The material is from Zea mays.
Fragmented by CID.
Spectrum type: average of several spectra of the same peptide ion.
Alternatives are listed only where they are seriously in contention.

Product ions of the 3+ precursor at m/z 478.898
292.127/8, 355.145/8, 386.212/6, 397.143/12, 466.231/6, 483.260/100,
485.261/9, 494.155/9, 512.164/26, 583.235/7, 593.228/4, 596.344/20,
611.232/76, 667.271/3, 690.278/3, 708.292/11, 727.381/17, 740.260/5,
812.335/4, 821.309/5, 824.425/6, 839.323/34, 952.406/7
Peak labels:
| m/z | ion |
|---|---|
| 386.212 | y3 |
| 483.260 | y4 |
| 596.344 | y5 |
| 727.381 | y6 |
| 824.425 | y7 |
| 397.143 | b4 |
| 512.164 | b5 |
| 611.232 | b6 |
| 708.292 | b7 |
| 839.323 | b8 |
| 952.406 | b9 |
| 466.231 | y4-NH3 |
| 494.155 | b5-H2O |
| 593.228 | b6-H2O |
| 690.278 | b7-H2O |
| 821.309 | b8-H2O |
| 583.235 | a6 |
Leading candidate: DGHSDVPMLPNPR
Probability: 0.99
Modified residues: none | Chemical formula: C60H95N19O20S | Calculated mass: 1433.6721 Da | Explained intensity: 90% | Bonds covered: 7 of 12